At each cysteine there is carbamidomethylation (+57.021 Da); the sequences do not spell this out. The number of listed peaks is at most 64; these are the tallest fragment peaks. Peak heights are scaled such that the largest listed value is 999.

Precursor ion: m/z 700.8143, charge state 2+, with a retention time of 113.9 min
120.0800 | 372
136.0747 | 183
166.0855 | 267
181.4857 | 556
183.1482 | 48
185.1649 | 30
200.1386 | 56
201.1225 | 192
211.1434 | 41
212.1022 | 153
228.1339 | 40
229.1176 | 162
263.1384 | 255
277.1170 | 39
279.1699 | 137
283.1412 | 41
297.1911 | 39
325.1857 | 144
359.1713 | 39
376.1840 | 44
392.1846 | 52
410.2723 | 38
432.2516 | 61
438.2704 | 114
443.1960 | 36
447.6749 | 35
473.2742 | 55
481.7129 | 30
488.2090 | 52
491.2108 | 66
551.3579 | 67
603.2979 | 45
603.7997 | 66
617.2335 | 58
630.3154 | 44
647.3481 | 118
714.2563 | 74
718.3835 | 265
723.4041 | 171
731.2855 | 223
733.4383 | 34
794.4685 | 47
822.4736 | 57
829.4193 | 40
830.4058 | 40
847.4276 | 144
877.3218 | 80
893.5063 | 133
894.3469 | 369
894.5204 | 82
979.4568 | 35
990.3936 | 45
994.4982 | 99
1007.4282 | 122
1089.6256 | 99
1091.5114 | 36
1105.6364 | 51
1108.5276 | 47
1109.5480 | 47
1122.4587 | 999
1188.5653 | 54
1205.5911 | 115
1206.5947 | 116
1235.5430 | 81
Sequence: KDDEENYLDLF (confident, 99%)
Chemical formula: C62H89N13O24; Precursor mass error: -0.2 ppm; Explained intensity: 46%; Cleavages seen: 6 of 10; Protein: KH domain-containing, RNA-binding, signal transduction-associated protein 1 (KHDRBS1, Q07666); Position in protein: 139-149; Specificity: one end was not made by the enzyme
Ions assigned:
  166.0855 y1+
  279.1699 y2+
  617.2335 b5+
  731.2855 b6+
  894.3469 b7+
  447.6749 b7++
  1007.4282 b8+
  1122.4587 b9+
  1235.5430 b10+
  376.1840 y3-H2O+
  714.2563 b6-NH3+
  877.3218 b7-NH3+
  990.3936 b8-NH3+
  201.1225 int. LD-CO
  229.1176 int. LD
  120.0800 imm F
  136.0747 imm Y

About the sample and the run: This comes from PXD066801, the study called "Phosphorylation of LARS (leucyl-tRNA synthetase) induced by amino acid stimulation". Species: Homo sapiens. Experimental condition: strain: HEK293T; material: cells; genotype: overexpression of FLAG-tagged LARS; extract: anti-FLAG affinity purification, in-gel digest of LARS band. Proteolytic enzyme: trypsin. Acquisition was done on Orbitrap Eclipse.